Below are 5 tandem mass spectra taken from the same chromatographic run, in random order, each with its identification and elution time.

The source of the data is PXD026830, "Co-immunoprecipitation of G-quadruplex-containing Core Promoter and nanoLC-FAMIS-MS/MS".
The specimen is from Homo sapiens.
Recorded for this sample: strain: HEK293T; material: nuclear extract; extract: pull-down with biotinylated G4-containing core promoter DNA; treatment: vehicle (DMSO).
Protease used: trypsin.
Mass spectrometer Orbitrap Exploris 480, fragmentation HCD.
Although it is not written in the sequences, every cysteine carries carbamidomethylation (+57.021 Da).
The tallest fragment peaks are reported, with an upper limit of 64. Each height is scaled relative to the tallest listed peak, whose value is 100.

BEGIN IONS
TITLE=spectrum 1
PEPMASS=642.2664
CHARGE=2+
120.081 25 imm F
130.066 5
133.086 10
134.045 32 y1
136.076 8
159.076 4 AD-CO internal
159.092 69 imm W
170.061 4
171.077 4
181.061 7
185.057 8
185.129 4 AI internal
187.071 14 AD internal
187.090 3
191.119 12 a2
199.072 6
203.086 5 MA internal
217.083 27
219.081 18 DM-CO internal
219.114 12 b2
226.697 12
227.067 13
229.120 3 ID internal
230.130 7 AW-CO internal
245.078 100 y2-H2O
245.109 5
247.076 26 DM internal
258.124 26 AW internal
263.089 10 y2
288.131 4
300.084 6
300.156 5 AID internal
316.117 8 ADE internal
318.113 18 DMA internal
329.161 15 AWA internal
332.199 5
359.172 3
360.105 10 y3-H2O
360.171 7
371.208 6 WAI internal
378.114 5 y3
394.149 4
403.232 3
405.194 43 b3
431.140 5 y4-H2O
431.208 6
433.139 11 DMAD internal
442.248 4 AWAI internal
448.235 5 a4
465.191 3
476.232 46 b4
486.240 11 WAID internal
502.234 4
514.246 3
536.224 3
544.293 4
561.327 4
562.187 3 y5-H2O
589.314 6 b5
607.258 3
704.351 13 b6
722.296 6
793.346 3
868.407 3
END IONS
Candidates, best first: {"FAWAIDMADED": "99%"}
Retention time: 145.1 min

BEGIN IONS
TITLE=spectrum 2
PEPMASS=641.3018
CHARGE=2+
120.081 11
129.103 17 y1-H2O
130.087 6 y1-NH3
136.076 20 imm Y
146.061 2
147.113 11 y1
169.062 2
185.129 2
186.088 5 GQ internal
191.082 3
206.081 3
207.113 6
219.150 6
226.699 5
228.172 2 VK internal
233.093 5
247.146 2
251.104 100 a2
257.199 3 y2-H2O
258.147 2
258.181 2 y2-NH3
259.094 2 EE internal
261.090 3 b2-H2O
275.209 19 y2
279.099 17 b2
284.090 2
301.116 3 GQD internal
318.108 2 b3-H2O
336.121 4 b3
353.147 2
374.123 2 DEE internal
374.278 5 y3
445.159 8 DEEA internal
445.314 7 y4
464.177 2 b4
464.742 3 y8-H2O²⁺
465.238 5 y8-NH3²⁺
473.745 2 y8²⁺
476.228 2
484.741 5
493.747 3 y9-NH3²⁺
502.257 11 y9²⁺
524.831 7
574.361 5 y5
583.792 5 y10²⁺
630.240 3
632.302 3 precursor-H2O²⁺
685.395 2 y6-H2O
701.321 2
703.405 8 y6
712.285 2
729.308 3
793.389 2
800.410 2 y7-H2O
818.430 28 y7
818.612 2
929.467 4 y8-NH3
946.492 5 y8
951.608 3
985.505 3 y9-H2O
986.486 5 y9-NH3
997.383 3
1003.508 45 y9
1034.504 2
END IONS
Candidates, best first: {"DYGQDEEAVKK": "99%"}
Retention time: 75.4 min

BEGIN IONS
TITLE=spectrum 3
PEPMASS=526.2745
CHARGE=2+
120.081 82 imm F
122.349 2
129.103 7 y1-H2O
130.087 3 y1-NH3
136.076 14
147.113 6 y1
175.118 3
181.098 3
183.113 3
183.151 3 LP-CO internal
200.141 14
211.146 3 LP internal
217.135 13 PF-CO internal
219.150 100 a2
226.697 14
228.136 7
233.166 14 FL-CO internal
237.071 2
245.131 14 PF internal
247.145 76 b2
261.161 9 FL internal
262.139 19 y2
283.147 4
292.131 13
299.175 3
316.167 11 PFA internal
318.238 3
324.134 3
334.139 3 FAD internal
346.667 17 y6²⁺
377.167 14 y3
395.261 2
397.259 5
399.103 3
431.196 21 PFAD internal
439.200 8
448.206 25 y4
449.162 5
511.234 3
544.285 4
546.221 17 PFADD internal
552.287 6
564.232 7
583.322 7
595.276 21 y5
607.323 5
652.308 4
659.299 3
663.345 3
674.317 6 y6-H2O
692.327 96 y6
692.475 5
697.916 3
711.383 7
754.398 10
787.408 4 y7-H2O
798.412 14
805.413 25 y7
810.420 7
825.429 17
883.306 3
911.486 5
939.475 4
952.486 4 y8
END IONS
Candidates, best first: {"VFLPFADDK": "99%"}
Retention time: 91.8 min

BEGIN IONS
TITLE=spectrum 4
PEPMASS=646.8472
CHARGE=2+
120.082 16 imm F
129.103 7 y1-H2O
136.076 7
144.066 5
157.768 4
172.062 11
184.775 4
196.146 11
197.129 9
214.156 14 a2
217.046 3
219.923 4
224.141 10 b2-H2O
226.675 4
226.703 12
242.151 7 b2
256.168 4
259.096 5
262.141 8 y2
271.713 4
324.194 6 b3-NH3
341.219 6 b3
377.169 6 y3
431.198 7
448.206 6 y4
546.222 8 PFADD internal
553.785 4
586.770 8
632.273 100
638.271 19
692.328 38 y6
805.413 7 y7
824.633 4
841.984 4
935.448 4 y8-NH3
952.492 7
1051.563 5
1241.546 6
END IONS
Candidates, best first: {"QLVFLPFADDK": "99%"}
Retention time: 126.1 min

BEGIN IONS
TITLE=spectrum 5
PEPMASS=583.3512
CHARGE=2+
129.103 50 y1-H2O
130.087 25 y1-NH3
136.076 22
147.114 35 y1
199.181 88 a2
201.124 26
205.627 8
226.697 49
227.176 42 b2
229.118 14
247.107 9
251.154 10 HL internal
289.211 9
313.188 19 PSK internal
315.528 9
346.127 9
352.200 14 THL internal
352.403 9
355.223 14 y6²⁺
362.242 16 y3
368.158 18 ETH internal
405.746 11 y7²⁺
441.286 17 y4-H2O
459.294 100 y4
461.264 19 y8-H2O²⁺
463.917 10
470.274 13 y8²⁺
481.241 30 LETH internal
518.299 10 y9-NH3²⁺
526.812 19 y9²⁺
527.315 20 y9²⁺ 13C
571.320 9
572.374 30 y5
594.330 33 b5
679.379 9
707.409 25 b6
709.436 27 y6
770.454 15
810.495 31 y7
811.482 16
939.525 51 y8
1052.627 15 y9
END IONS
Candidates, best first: {"LLETHLPSKK": "99%"}
Retention time: 30.5 min